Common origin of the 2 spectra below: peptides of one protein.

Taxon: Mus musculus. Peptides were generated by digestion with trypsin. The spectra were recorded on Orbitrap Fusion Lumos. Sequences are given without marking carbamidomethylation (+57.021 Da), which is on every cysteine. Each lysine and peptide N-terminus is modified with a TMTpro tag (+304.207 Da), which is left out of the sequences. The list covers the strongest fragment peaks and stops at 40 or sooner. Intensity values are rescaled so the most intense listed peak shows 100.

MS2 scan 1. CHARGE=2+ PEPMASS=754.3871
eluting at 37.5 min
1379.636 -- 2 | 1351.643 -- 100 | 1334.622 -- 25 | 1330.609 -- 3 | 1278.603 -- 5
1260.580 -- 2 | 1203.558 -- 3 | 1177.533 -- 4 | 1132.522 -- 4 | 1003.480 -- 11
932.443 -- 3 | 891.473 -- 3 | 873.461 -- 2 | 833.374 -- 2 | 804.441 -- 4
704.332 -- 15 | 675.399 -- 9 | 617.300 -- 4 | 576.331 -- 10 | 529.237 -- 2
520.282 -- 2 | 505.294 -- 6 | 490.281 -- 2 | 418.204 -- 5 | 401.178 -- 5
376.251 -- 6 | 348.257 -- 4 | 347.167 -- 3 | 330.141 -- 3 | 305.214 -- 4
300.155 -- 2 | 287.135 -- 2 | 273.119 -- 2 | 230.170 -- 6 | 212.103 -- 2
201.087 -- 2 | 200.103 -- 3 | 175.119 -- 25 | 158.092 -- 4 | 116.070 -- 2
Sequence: AEAVESAQAGDR
Assignment confidence: 99%
Lower-ranked matches: -
Ion assignments:
175.12: y1
704.33: y7
1003.48: y10
576.33: b3
675.40: b4
505.29: b2
376.25: b1
418.20: y4
401.18: y4-NH3
1132.52: y11
804.44: b5
158.09: y1-NH3
305.21: whole tag
617.30: y6
348.26: a1
932.44: y9
347.17: y3
330.14: y3-NH3
200.10: internal AQ
891.47: b6
287.14: internal SAQ
273.12: y2-NH3
833.37: y8
529.24: y5-NH3
201.09: internal EA
873.46: b6-H2O
300.16: internal EAV

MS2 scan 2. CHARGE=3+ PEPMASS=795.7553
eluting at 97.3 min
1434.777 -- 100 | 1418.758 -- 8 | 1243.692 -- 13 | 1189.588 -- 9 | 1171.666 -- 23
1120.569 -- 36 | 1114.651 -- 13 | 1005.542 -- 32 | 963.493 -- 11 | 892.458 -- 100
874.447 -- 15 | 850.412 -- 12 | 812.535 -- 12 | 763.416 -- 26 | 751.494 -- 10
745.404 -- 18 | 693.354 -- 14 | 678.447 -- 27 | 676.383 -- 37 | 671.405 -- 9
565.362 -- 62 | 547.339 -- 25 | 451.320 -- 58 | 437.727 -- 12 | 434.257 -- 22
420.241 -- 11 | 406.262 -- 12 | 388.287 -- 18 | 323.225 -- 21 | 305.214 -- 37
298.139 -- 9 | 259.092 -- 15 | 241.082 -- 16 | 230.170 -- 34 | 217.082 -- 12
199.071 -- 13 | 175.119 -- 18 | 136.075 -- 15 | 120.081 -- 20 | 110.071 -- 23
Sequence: EIESEIDSEEELINK
Assignment confidence: 99%
Lower-ranked matches: -
Ion assignments:
892.46: b5
565.36: y2
451.32: y1
305.21: whole tag
676.38: b3
1120.57: b7
1005.54: b6
678.45: y3
763.42: b4
547.34: b2
434.26: b1
745.40: b4-H2O
241.08: internal EE-H2O
259.09: internal EE
874.45: b5-H2O
199.07: internal ES-H2O
217.08: internal ES
406.26: a1
1189.59: b8-H2O

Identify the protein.
DNA replication licensing factor MCM6 (Mcm6, P97311).

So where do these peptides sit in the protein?
AEAVESAQAGDR (230-241), EIESEIDSEEELINK (755-769).

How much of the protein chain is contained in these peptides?
A total of 27 of 821 residues (3%).